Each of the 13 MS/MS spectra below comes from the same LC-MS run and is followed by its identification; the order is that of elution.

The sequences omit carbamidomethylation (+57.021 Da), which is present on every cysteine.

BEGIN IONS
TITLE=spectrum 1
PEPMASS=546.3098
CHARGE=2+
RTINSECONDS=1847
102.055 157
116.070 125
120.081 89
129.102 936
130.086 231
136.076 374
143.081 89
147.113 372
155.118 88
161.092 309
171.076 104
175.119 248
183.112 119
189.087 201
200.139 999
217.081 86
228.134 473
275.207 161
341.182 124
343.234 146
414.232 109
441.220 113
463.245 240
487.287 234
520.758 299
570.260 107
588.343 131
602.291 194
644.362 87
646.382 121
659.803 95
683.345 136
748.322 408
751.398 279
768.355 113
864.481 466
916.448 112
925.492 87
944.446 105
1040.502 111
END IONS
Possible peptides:
1. NIIYTPDKK (prob. 99%)
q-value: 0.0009; Neutral mass: 1090.605 Da; Order not fixed by the main ion series: N1-I2, Y4-T5, P6-D7
Peaks accounted for:
- y1, 147.113
- y2, 275.207
- y4, 487.287
- y6, 751.398
- y7, 864.481
- b2, 228.134
- y1-H2O, 129.102
- y1-NH3, 130.086
- a2, 200.139
- int(PDK), 341.182
- imm(Y), 136.076

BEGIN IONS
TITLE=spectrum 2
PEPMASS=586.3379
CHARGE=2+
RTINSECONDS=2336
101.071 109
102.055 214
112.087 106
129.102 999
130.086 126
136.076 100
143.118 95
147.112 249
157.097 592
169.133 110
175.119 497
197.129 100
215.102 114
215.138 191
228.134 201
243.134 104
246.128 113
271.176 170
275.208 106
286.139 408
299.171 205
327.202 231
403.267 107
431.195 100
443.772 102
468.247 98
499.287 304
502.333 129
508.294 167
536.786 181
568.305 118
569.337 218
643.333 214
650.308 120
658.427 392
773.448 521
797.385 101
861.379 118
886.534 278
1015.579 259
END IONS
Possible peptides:
1. GVELDGVVQKK (prob. 99%)
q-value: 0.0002; Neutral mass: 1170.661 Da; Order not fixed by the main ion series: G1-V2, G6-V7
Peaks accounted for:
- y1, 147.112
- y2, 275.208
- y3, 403.267
- y4, 502.333
- y6, 658.427
- y7, 773.448
- y8, 886.534
- y8^2+, 443.772
- y9, 1015.579
- y9^2+, 508.294
- b2, 157.097
- b3, 286.139
- y1-NH3, 130.086
- y9-H2O^2+, 499.287
- a2, 129.102
- int(EL-CO), 215.138
- int(VQ), 228.134
- int(EL), 243.134
- int(VVQ), 327.202
- imm(Q), 101.071
- imm(E), 102.055

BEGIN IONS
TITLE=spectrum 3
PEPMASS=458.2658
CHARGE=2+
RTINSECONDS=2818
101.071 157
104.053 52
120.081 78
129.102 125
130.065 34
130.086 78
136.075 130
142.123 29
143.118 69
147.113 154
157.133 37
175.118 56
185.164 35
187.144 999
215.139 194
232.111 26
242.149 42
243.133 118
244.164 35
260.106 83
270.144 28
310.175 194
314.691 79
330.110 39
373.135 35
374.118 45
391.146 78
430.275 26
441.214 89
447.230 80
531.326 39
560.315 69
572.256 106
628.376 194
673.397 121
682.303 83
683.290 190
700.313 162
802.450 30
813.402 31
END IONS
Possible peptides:
1. LELISQGR (prob. 85%)
2. LEIERQK (prob. 10%)
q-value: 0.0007; Neutral mass: 914.517 Da; Order not fixed by the main ion series: L1-E2, S5-G7
Peaks accounted for for the first candidate:
- y1, 175.118
- y4, 447.230
- y5, 560.315
- y6, 673.397
- b2, 243.133
- a2, 215.139
- imm(Q), 101.071
Another precursor seems to contribute: TLQMMYK/2 at m/z 457.73, with y1 147.113, y2 310.175, y3 441.214, y4 572.256, y5 700.313, y6 813.402

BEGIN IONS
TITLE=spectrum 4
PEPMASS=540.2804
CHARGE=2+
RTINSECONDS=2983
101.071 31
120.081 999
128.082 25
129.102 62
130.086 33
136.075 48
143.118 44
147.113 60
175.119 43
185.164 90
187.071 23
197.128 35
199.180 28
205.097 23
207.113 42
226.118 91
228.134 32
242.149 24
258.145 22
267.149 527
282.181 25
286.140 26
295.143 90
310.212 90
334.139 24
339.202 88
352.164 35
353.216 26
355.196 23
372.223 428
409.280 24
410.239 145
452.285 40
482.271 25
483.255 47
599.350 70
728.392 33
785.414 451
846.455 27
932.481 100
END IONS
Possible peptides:
1. FFGEVQPQK (prob. 99%)
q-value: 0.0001; Neutral mass: 1078.546 Da; Order not fixed by the main ion series: V5-Q6, P7-Q8
Peaks accounted for:
- y1, 147.113
- y3, 372.223
- y5, 599.350
- y6, 728.392
- y7, 785.414
- y8, 932.481
- b2, 295.143
- b3, 352.164
- y1-H2O, 129.102
- y1-NH3, 130.086
- y2-NH3, 258.145
- y3-NH3, 355.196
- y4-H2O, 482.271
- y4-NH3, 483.255
- a2, 267.149
- int(GE), 187.071
- int(FG), 205.097
- int(QP), 226.118
- int(VQ), 228.134
- int(GEV), 286.140
- int(FGE), 334.139
- imm(Q), 101.071
- imm(F), 120.081

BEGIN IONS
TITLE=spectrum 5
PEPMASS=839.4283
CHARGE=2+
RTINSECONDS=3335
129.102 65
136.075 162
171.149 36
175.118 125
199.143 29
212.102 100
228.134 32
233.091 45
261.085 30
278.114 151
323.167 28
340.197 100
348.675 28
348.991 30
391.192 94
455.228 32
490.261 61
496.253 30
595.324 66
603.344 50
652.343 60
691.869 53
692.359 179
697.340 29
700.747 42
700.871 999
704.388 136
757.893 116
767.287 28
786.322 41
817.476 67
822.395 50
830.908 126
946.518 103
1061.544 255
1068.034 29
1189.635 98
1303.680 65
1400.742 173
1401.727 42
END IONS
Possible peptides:
1. YNPNKDELTIVSER (prob. 99%)
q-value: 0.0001; Neutral mass: 1676.842 Da; Order not fixed by the main ion series: S12-E13
Peaks accounted for:
- y1, 175.118
- y3, 391.192
- y4, 490.261
- y5, 603.344
- y6, 704.388
- y7, 817.476
- y8, 946.518
- y9, 1061.544
- y10, 1189.635
- y10^2+, 595.324
- y11, 1303.680
- y11^2+, 652.343
- y12, 1400.742
- y12^2+, 700.871
- y13^2+, 757.893
- b2, 278.114
- y12-H2O^2+, 691.869
- y12-NH3^2+, 692.359
- b2-NH3, 261.085
- precursor-NH3^2+, 830.908
- int(NP), 212.102
- int(PNK), 340.197
- imm(Y), 136.075

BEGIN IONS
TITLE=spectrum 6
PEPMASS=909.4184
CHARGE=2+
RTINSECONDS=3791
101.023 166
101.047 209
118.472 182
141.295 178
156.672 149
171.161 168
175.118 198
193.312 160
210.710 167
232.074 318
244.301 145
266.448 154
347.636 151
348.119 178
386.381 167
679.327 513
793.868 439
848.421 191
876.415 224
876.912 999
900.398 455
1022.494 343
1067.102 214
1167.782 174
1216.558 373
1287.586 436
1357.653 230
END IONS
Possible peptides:
1. ACIDAAGHEFDISQQR (prob. 90%)
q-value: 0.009; Neutral mass: 1816.822 Da; Order not fixed by the main ion series: A1-C2, I3-A5, G7-H8, E9-Q15
Peaks accounted for:
- y1, 175.118
- y8, 1022.494
- y10, 1216.558
- y11, 1287.586
- y14^2+, 793.868
- b2, 232.074
- y7-NH3, 876.415
- precursor-H2O^2+, 900.398

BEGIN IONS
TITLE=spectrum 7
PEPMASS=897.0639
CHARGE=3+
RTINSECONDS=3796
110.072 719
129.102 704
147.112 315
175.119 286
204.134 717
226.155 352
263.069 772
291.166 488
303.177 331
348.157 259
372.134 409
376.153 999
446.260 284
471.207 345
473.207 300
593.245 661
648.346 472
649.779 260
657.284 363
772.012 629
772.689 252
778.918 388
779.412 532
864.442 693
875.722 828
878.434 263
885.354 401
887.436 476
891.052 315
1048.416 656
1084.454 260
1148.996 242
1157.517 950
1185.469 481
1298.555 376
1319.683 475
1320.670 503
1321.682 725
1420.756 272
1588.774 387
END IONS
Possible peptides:
1. M[Oxidation]DIPKDDNSPYVLHYNDYSDGSK (prob. 90%)
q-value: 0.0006; Neutral mass: 2688.170 Da; Order not fixed by the main ion series: M1-D2, K5-V12, N16-D20, G21-S22
Peaks accounted for:
- y1, 147.112
- y3, 291.166
- y8, 885.354
- y9, 1048.416
- y10, 1185.469
- y10^2+, 593.245
- y11, 1298.555
- y11^2+, 649.779
- y20^2+, 1157.517
- y20^3+, 772.012
- b2, 263.069
- b3, 376.153
- b4, 473.207
- y1-H2O, 129.102
- y20-NH3^2+, 1148.996
- a3, 348.157
- precursor-CH4SO^3+, 875.722
- precursor-H2O^3+, 891.052
- int(PK), 226.155
- int(PKDDNS), 657.284
- imm(H), 110.072

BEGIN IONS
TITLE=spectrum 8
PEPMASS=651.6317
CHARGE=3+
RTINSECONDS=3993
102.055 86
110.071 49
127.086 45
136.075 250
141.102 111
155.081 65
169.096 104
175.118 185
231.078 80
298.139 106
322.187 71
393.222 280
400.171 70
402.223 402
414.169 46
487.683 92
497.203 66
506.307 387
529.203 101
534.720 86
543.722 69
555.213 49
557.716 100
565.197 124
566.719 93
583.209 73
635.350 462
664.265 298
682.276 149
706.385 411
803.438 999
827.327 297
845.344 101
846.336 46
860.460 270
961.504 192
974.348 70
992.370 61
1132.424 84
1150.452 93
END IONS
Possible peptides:
1. ESDNHVYM[Oxidation]TGPAEIAFR (prob. 99%)
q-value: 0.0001; Neutral mass: 1951.873 Da; Order not fixed by the main ion series: E1-H5
Peaks accounted for:
- y1, 175.118
- y2, 322.187
- y3, 393.222
- y4, 506.307
- y5, 635.350
- y6, 706.385
- y7, 803.438
- y7^2+, 402.223
- y8, 860.460
- y9, 961.504
- b5, 583.209
- b6, 682.276
- b7, 845.344
- b8, 992.370
- b10, 1150.452
- b5-H2O, 565.197
- b6-H2O, 664.265
- b7-H2O, 827.327
- b7-H2O^2+, 414.169
- b8-H2O^2+, 487.683
- b10-H2O, 1132.424
- b10-H2O^2+, 566.719
- a1, 102.055
- a5, 555.213
- int(GP-CO), 127.086
- int(PA-CO), 141.102
- int(GP), 155.081
- int(PA), 169.096
- int(PAE), 298.139
- imm(H), 110.071
- imm(Y), 136.075

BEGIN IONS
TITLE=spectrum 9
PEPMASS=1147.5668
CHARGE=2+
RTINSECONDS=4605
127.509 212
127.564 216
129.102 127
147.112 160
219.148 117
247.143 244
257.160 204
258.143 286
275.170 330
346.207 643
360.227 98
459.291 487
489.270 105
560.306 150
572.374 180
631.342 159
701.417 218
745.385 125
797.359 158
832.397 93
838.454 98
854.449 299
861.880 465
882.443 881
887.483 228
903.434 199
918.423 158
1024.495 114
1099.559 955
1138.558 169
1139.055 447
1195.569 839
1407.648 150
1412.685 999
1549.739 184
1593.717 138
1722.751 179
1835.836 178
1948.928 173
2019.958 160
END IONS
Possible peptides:
1. FVIEAANHPTDPDADEILAQK (prob. 99%)
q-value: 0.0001; Neutral mass: 2293.119 Da; Order not fixed by the main ion series: F1-V2, P9-D11, P12-D13, A14-D15
Peaks accounted for:
- y1, 147.112
- y2, 275.170
- y3, 346.207
- y4, 459.291
- y5, 572.374
- y6, 701.417
- y8, 887.483
- y10, 1099.559
- y13, 1412.685
- y14, 1549.739
- y15^2+, 832.397
- y17^2+, 903.434
- y19^2+, 1024.495
- b2, 247.143
- b3, 360.227
- b4, 489.270
- b5, 560.306
- b6, 631.342
- b7, 745.385
- b8, 882.443
- b11, 1195.569
- b13, 1407.648
- b15, 1593.717
- b15^2+, 797.359
- b16, 1722.751
- b16^2+, 861.880
- b17, 1835.836
- b17^2+, 918.423
- b18, 1948.928
- b19, 2019.958
- y1-H2O, 129.102
- y2-H2O, 257.160
- y2-NH3, 258.143
- a2, 219.148
- a8, 854.449
- precursor-H2O^2+, 1138.558
- precursor-NH3^2+, 1139.055

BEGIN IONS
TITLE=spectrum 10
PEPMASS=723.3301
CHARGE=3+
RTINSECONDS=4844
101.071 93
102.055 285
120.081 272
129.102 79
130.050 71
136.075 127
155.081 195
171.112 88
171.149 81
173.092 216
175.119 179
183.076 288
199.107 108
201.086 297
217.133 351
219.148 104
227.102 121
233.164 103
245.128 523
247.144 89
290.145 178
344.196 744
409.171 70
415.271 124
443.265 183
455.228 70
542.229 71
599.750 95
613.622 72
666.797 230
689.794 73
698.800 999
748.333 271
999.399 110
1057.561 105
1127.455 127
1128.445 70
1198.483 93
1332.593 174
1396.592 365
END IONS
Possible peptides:
1. EAEPFVVPTAGAFYM[Oxidation]HDDR (prob. 99%)
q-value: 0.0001; Neutral mass: 2166.968 Da; Order not fixed by the main ion series: E1-A2, P4-V6, P8-T9, G11-A12, F13-M15, H16-D17
Peaks accounted for:
- y1, 175.119
- y2, 290.145
- y4, 542.229
- y7, 999.399
- y9, 1127.455
- y10, 1198.483
- y10^2+, 599.750
- y12, 1396.592
- y12^2+, 698.800
- y13^2+, 748.333
- y16^3+, 613.622
- b2, 201.086
- y12-CH4SO, 1332.593
- y12-CH4SO^2+, 666.797
- y12-H2O^2+, 689.794
- b2-H2O, 183.076
- b4-H2O, 409.171
- a1, 102.055
- a2, 173.092
- int(PT-CO), 171.112
- int(PT), 199.107
- int(PF-CO), 217.133
- int(FV-CO), 219.148
- int(EP), 227.102
- int(PF), 245.128
- int(FV), 247.144
- int(PFV), 344.196
- int(PFVV), 443.265
- imm(F), 120.081
- imm(Y), 136.075

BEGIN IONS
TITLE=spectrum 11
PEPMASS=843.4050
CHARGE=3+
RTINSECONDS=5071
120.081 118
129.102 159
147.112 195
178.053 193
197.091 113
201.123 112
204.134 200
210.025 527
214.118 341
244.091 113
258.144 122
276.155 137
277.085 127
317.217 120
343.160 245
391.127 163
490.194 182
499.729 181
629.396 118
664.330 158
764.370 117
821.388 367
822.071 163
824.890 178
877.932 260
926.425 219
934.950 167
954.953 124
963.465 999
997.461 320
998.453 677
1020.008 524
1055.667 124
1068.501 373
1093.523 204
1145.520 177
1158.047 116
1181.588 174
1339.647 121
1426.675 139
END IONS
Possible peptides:
1. VNEM[Oxidation]LGNINTSSALAAFDKMEEK (prob. 99%)
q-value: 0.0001; Neutral mass: 2527.193 Da; Order not fixed by the main ion series: V1-N2, S12-A13, F17-D18, K19-E21
Peaks accounted for:
- y1, 147.112
- y2, 276.155
- y5, 664.330
- y7, 926.425
- y8, 997.461
- y9, 1068.501
- y10, 1181.588
- y12, 1339.647
- y13, 1426.675
- y14^2+, 764.370
- y15^2+, 821.388
- y16^2+, 877.932
- y17^2+, 934.950
- y18^2+, 963.465
- y19^2+, 1020.008
- y20^2+, 1093.523
- y21^2+, 1158.047
- b2, 214.118
- b3, 343.160
- b4, 490.194
- y1-H2O, 129.102
- y2-H2O, 258.144
- y18-NH3^2+, 954.953
- b2-NH3, 197.091
- precursor-CH4SO^3+, 822.071
- int(NE), 244.091
- int(EM[Oxidation]), 277.085
- int(NEM[Oxidation]), 391.127
- imm(F), 120.081

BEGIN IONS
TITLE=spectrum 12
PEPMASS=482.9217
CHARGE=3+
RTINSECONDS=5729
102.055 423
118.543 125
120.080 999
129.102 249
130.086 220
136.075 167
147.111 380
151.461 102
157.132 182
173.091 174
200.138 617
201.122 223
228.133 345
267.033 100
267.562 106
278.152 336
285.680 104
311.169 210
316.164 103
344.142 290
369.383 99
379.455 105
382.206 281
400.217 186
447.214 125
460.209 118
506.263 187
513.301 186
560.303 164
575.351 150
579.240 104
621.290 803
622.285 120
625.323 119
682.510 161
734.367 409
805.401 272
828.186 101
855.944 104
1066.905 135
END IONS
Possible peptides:
1. NITALEALDDLMK (prob. 99%)
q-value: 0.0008; Neutral mass: 1445.743 Da; Order not fixed by the main ion series: N1-I2, T3-A4, D10-L11
Peaks accounted for:
- y1, 147.111
- y2, 278.152
- y4, 506.263
- y5, 621.290
- y6, 734.367
- y7, 805.401
- b2, 228.133
- b4, 400.217
- b5, 513.301
- y1-H2O, 129.102
- y1-NH3, 130.086
- b3-H2O, 311.169
- b4-H2O, 382.206
- b6-NH3, 625.323
- a2, 200.138
- int(TA), 173.091
- int(LDD), 344.142
- imm(E), 102.055

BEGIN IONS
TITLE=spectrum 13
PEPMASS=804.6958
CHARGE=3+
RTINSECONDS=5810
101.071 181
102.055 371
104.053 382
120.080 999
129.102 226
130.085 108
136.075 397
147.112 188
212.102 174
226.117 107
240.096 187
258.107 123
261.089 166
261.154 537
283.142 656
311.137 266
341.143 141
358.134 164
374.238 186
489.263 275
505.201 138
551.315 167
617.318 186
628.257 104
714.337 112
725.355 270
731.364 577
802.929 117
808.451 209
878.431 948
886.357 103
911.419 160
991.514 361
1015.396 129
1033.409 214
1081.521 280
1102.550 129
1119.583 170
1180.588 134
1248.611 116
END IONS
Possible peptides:
1. FYTTDFEEMEQLFNQDINK (prob. 99%)
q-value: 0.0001; Neutral mass: 2411.066 Da; Order not fixed by the main ion series: F1-Y2, T3-D5, F6-E8, E10-Q11
Peaks accounted for:
- y1, 147.112
- y2, 261.154
- y3, 374.238
- y4, 489.263
- y5, 617.318
- y6, 731.364
- y7, 878.431
- y8, 991.514
- y10, 1248.611
- b2, 311.137
- b5, 628.257
- b8, 1033.409
- y1-H2O, 129.102
- y1-NH3, 130.085
- y6-NH3, 714.337
- y9-NH3, 1102.550
- b7-H2O, 886.357
- b8-H2O, 1015.396
- a2, 283.142
- int(EQ-H2O), 240.096
- int(EQ), 258.107
- int(EM), 261.089
- int(NQD), 358.134
- int(FNQD), 505.201
- imm(Q), 101.071
- imm(E), 102.055
- imm(M), 104.053
- imm(F), 120.080
- imm(Y), 136.075

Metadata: Species: Marchantia polymorpha. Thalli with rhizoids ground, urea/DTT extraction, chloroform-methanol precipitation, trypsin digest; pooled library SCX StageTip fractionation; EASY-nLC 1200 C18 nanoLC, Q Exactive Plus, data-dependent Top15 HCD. Sample conditions: run type: fraction series; material: thallus with rhizoids; pooled conditions: Tak-1, Tak-2, Mpfer-1, Mpmri-1; extract: strong cation exchange fractionation; fraction: SCX fraction 7. Proteolytic enzyme: trypsin. Instrument = Q Exactive Plus; fragmentation = HCD.